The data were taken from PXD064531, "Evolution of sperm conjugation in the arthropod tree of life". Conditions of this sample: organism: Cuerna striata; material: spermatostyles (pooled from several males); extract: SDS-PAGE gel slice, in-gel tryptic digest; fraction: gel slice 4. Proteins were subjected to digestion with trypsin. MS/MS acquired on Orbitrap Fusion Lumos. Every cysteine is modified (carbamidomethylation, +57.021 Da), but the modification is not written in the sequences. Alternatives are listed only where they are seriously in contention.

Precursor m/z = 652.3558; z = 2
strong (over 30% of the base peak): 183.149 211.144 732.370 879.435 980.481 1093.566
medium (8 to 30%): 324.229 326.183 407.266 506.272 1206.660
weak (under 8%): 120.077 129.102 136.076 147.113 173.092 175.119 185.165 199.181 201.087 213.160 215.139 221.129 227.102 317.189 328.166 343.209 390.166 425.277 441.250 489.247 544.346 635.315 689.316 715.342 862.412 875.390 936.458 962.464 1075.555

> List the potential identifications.
PLITFPEYPAR
Posterior probability: 0.99

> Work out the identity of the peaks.
136.076 [imm. Y]; 175.119 [y1]; 183.149 [a2]; 211.144 [b2]; 215.139 [internal-IT]; 227.102 [internal-PE]; 324.229 [b3]; 326.183 [y3-NH3]; 343.209 [y3]; 390.166 [internal-PEY]; 407.266 [b4-H2O]; 425.277 [b4]; 489.247 [y4-NH3]; 506.272 [y4]; 635.315 [y5]; 715.342 [y6-NH3]; 732.370 [y6]; 862.412 [y7-NH3]; 879.435 [y7]; 980.481 [y8]; 1075.555 [y9-H2O]; 1093.566 [y9]; 1206.660 [y10]

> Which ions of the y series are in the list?
y1, y3, y4, y5, y6, y7, y8, y9 and y10.

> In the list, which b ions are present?
b2, b3 and b4.

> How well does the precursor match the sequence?
We calculate m/z 652.3559, so the error is -0.1 ppm.